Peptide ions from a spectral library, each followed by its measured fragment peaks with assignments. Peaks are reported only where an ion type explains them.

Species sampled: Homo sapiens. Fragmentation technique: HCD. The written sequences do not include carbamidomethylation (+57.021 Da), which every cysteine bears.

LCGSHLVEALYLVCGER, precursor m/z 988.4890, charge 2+
110.071 [76] <Imm-H>
136.076 [10] <Imm-Y>
175.119 [46] <y1>
223.155 [22] <int(HL-CO)>
225.098 [12] <int(SH)>
246.127 [6] <a2>
251.150 [32] <int(HL)>
264.109 [7] <int(GSH-H2O)>
274.121 [19] <b2>
282.119 [24] <int(GSH)>
305.091 [8] <int(CGS)>
331.142 [7] <b3>
338.182 [11] <int(SHL)>
350.218 [6] <int(HLV)>
361.183 [20] <y3>
395.203 [16] <int(GSHL)>
418.174 [6] <b4>
442.149 [16] <int(CGSH)>
504.185 [19] <y4-NH3>
521.213 [43] <y4>
527.239 [61] <a5>
537.223 [29] <b5-H2O>
555.234 [88] <b5>
620.281 [35] <y5>
640.323 [62] <a6>
650.307 [10] <b6-H2O>
668.317 [90] <b6>
733.365 [43] <y6>
739.390 [13] <a7>
767.386 [42] <b7>
779.906 [15] <y13^2>
896.429 [81] <b8>
931.947 [13] <y16^2>
967.465 [22] <b9>
979.484 [8] <p-H2O^2>
1009.513 [41] <y8>
1080.550 [77] <b10>
1191.582 [6] <y10-H2O>
1209.592 [100] <y10>
1243.611 [8] <b11>
1308.660 [100] <y11>
1421.745 [52] <y12>
1558.802 [7] <y13>
How sure: 99%

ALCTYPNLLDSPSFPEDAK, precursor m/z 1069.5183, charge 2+
133.044 [21] <Imm-C(cam)>
136.076 [8] <Imm-Y>
157.134 [9] <a2>
185.130 [16] <b2>
212.104 [10] <int(PN)>
218.151 [4] <y2>
244.076 [12] <int(CT-H2O)>
262.087 [10] <int(CT)>
325.187 [8] <int(PNL)>
333.179 [5] <y3>
342.132 [8] <int(PED)>
345.160 [14] <b3>
407.140 [9] <int(CTY-H2O)>
425.152 [4] <int(CTY)>
428.199 [17] <b4-H2O>
446.208 [10] <b4>
553.299 [10] <int(PNLLD)>
559.275 [66] <y5>
581.277 [12] <a5>
591.260 [15] <b5-H2O>
609.269 [9] <b5>
706.346 [5] <y6>
765.381 [12] <y14^2>
793.372 [3] <y7>
890.434 [39] <y8>
933.454 [4] <b8>
977.462 [33] <y9>
1092.488 [23] <y10>
1205.577 [24] <y11>
1511.740 [5] <y14-H2O>
1529.754 [100] <y14>
How sure: 99%

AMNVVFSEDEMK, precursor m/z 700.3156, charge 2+
102.055 [11] <Imm-E>
104.053 [7] <Imm-M>
120.081 [21] <Imm-F>
129.102 [13] <y1-H2O>
130.086 [8] <y1-NH3>
147.112 [12] <y1>
175.089 [45] <a2>
186.123 [43] <int(NV-CO)>
203.084 [37] <b2>
214.118 [25] <int(NV)>
217.080 [6] <int(SE)>
245.076 [7] <int(ED)>
246.090 [11] <int(MN)>
278.152 [16] <y2>
313.186 [10] <int(NVV)>
317.127 [88] <b3>
345.160 [7] <int(MNV)>
388.201 [33] <a4>
389.186 [9] <y3-H2O>
407.195 [8] <y3>
416.196 [35] <b4>
461.152 [6] <int(SEDE)>
479.173 [5] <int(FSED)>
487.266 [4] <a5>
498.233 [5] <b5-NH3>
515.261 [5] <b5>
522.222 [16] <y4>
651.261 [9] <y5>
738.295 [41] <y6>
885.363 [99] <y7>
984.432 [100] <y8>
1083.495 [16] <y9>
1197.543 [20] <y10>
How sure: 99%

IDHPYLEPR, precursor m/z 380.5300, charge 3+
110.072 [22] <Imm-H>
136.076 [6] <Imm-Y>
158.093 [1] <y1-NH3>
175.120 [17] <y1>
225.099 [19] <int(DH-CO)>
233.129 [13] <int(PY-CO)>
235.120 [2] <int(HP)>
253.094 [73] <int(DH)>
254.162 [1] <y2-H2O>
255.145 [9] <y2-NH3>
261.124 [8] <int(PY)>
272.173 [77] <y2>
348.167 [6] <b3-H2O>
350.146 [3] <int(DHP)>
366.179 [13] <b3>
374.209 [4] <int(PYL)>
383.206 [4] <y3-H2O>
387.713 [9] <y6^2>
401.217 [6] <y3>
447.235 [1] <y7-H2O^2>
447.737 [1] <y7-H2O^2 isotope>
456.242 [3] <y7^2>
463.234 [1] <b4>
503.251 [5] <int(PYLE)>
504.751 [4] <y8-H2O^2>
513.756 [8] <y8^2>
514.305 [18] <y4>
598.301 [5] <a5>
608.288 [1] <b5-H2O>
626.296 [11] <b5>
677.364 [16] <y5>
739.380 [4] <b6>
756.405 [4] <y6-H2O>
757.398 [3] <y6-NH3>
774.417 [100] <y6>
How sure: 90%

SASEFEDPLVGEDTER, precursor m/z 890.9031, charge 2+
120.082 [20] <Imm-F>
131.082 [5] <a2>
159.077 [18] <b2>
175.121 [23] <y1>
217.082 [22] <int(SE)>
228.100 [15] <b3-H2O>
246.110 [5] <b3>
277.120 [11] <int(EF)>
357.144 [16] <b4-H2O>
364.153 [7] <int(SEF)>
375.153 [7] <b4>
392.148 [12] <int(FED)>
405.212 [12] <y3>
508.262 [12] <y9^2>
520.241 [6] <y4>
649.271 [5] <y5>
706.303 [79] <y6>
766.289 [5] <b7>
805.370 [21] <y7>
918.447 [5] <y8>
1015.515 [100] <y9>
1130.544 [36] <y10>
1241.565 [5] <y11-H2O>
1259.572 [27] <y11>
1406.633 [19] <y12>
How sure: 99%

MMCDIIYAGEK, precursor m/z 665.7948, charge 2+
102.055 [10] <Imm-E>
104.053 [55] <Imm-M>
129.102 [25] <y1-H2O>
130.086 [16] <y1-NH3>
133.043 [35] <Imm-C(cam)>
136.075 [36] <Imm-Y>
147.112 [24] <y1>
201.123 [11] <int(DI-CO)>
229.117 [7] <int(DI)>
235.092 [100] <a2>
263.087 [35] <b2>
276.064 [34] <int(CD)>
292.078 [11] <int(MC)>
333.176 [32] <y3>
389.147 [30] <int(CDI)>
404.213 [39] <y4>
407.106 [16] <int(MCD)>
423.119 [12] <b3>
502.231 [7] <int(CDII)>
520.185 [7] <int(MCDI)>
534.750 [13] <y9^2>
538.144 [12] <b4>
567.276 [68] <y5>
680.361 [64] <y6>
793.447 [33] <y7>
908.470 [54] <y8>
1068.500 [100] <y9>
1199.539 [20] <y10>
How sure: 99%